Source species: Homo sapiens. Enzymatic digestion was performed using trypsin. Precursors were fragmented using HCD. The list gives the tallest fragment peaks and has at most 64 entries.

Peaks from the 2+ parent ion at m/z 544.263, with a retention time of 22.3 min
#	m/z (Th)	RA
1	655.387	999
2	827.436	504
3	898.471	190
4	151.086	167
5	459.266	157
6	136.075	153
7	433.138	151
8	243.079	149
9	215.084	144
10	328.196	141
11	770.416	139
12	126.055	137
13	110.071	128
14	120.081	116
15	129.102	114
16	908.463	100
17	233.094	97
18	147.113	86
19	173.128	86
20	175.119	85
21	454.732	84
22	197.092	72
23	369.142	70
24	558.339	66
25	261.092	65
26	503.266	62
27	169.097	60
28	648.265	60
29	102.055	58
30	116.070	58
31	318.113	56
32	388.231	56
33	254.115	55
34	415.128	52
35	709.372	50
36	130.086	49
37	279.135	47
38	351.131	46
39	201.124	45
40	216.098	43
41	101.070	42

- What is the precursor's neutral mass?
  The calculation (m/z − 1.00728) × 2 returns 1086.511 Da.

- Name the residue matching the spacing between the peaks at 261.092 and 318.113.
  The distance between the peaks is 57.021, which fits the residue mass of glycine (G), 57.021.

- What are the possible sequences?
  [Acetyl]-M[Oxidation]AGDPVANVR (99%)

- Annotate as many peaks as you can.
  y1 175.12
b2-CH4SO 197.09
a2 233.09
b2-H2O 243.08
b3-CH4SO 254.12
b2 261.09
b3 318.11
y6 2+ 328.20
b4-CH4SO 369.14
y3 388.23
b4-H2O 415.13
b4 433.14
y4 459.27
y5 558.34
y6 655.39
y7 770.42
y8 827.44
y9 898.47